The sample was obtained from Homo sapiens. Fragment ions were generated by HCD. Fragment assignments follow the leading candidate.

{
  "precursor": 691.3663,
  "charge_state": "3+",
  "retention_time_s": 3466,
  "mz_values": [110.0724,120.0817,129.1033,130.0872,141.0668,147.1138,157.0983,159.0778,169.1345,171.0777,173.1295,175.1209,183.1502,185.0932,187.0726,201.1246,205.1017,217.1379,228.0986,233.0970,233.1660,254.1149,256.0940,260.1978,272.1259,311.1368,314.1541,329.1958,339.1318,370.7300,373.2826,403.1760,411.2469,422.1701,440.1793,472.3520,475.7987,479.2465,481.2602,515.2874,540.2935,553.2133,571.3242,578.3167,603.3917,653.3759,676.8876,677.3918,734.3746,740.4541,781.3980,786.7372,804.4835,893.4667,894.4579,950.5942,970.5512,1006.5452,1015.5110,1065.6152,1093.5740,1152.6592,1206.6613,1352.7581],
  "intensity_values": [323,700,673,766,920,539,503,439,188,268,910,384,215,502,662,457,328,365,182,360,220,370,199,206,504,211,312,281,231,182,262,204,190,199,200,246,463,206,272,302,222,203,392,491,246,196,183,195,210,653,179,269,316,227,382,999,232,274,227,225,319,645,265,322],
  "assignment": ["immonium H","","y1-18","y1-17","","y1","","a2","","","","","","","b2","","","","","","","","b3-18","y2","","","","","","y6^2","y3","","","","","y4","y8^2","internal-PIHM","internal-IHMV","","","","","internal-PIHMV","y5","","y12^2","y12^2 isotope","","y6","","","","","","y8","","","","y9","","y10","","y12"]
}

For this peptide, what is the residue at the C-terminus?
Residue: lysine (K).

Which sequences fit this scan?
ADSTTMLSISDPIHMVLIK 0.99

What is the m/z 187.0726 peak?
m/z: 187.0726 | Ion: b2 | Description: the first 2 residues (AD), charge 1+

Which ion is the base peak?
m/z 950.5942 represents y8, namely the last 8 residues (PIHMVLIK), charge 1+.